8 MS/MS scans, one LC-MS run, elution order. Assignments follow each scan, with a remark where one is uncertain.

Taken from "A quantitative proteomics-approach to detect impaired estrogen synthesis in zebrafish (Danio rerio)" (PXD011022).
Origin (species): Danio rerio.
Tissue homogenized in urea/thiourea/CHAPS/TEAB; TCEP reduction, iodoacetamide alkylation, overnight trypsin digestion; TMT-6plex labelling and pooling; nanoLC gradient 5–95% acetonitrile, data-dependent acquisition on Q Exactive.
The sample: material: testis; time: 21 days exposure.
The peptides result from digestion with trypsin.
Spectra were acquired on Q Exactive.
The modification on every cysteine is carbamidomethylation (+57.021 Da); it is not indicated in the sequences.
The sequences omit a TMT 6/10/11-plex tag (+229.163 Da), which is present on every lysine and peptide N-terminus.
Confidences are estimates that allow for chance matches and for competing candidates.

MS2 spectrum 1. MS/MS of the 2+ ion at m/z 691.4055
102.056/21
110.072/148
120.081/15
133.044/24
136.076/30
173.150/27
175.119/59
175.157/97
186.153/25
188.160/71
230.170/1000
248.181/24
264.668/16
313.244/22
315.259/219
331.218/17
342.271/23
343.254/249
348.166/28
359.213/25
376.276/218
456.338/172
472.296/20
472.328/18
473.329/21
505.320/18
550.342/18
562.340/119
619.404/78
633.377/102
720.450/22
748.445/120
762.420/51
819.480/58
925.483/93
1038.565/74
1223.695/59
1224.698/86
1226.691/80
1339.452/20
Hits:
1) ILYEAGEK picked at isotope +1, probability 0.99
Explained peaks: 102.056 = immonium E, 136.076 = immonium Y, 230.170 = whole tag, 315.259 = a1, 343.254 = b1, 376.276 = y1, 456.338 = b2, 505.320 = y2, 562.340 = y3, 619.404 = b3, 633.377 = y4, 720.450 = a4, 748.445 = b4, 762.420 = y5, 819.480 = b5, 925.483 = y6, 1038.565 = y7

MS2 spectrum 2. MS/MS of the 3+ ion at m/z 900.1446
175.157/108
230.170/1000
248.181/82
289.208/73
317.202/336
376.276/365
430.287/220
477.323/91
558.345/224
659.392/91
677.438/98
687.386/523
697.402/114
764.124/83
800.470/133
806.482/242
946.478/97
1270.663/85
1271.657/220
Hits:
1) SLQEIQEMDKDDESLTK picked at isotope +2, probability 0.98
Explained peaks: 230.170 = whole tag, 289.208 = a1, 317.202 = b1, 376.276 = y1, 430.287 = b2, 477.323 = y2, 558.345 = b3, 659.392 = a4, 677.438 = y4, 687.386 = b4, 697.402 = y8^2, 800.470 = b5, 806.482 = y5

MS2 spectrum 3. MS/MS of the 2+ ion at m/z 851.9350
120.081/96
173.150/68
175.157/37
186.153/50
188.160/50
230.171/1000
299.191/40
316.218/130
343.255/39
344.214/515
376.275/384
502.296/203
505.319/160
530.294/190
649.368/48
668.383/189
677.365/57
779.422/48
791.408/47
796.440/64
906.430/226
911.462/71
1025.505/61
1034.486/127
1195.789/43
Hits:
1) NWFNDQYEK picked at isotope +1, probability 0.99
Explained peaks: 120.081 = immonium F, 230.171 = whole tag, 316.218 = a1, 344.214 = b1, 376.275 = y1, 502.296 = a2, 505.319 = y2, 530.294 = b2, 649.368 = a3, 668.383 = y3, 677.365 = b3, 779.422 = y4-17, 791.408 = b4, 796.440 = y4, 906.430 = b5, 911.462 = y5, 1025.505 = y6, 1034.486 = b6

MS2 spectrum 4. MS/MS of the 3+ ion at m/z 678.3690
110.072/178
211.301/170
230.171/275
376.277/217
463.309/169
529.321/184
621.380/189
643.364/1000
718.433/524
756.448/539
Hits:
1) AEVNILLCGDPGTSK picked at isotope +1, probability 0.90
Explained peaks: 230.171 = whole tag, 376.277 = y1, 463.309 = y2, 529.321 = b3, 621.380 = y4, 643.364 = b4, 718.433 = y5, 756.448 = b5

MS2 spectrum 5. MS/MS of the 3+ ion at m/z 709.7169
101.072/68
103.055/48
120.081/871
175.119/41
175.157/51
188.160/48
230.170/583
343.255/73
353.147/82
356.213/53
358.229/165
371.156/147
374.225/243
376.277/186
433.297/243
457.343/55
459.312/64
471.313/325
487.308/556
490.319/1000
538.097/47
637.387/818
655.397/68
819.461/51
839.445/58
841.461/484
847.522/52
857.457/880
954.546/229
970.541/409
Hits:
1) QIP[Oxidation]ASDLFSSQAFGGK, probability 0.70
2) anything else, probability 0.30
Explained peaks: 101.072 = immonium Q, 120.081 = immonium F, 230.170 = whole tag, 358.229 = b1, 376.277 = y1, 433.297 = y2, 471.313 = b2, 490.319 = y3, 637.387 = y4, 655.397 = b4, 819.461 = y6-17, 839.445 = b6-18, 857.457 = b6, 970.541 = b7

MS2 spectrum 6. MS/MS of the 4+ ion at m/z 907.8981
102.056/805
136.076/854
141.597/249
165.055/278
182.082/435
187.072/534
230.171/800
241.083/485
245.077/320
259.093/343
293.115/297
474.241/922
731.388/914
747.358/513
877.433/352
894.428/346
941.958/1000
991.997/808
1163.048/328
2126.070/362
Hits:
1) EDMAALEKDYEEVGTDSVGEEDEEGEEY picked at isotope +3, probability 0.60
2) anything else, probability 0.40
Explained peaks: 102.056 = immonium E, 136.076 = immonium Y, 182.082 = y1, 187.072 = internal GE, 230.171 = whole tag, 241.083 = internal EE-18, 245.077 = internal ED, 259.093 = internal EE, 293.115 = y2-18, 474.241 = b2, 731.388 = b9^2, 747.358 = b5, 877.433 = b11^2, 941.958 = b12^2, 1163.048 = b17-17^2

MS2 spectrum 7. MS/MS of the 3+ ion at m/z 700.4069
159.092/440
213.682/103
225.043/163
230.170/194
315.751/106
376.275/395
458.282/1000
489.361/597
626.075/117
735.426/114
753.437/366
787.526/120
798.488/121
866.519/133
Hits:
1) IDPPTLQMWANILK picked at isotope +1, probability 0.90
Explained peaks: 159.092 = immonium W, 230.170 = whole tag, 376.275 = y1, 458.282 = b2, 489.361 = y2, 735.426 = b5-18, 753.437 = b5, 787.526 = y5, 866.519 = b6

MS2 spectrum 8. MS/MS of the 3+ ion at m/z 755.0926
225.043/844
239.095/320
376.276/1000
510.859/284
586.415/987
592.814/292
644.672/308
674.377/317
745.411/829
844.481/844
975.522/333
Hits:
1) MVVDAVMMLDDLLPLK picked at isotope +2, probability 0.90
Explained peaks: 376.276 = y1, 586.415 = y3, 674.377 = b4, 745.411 = b5, 844.481 = b6, 975.522 = b7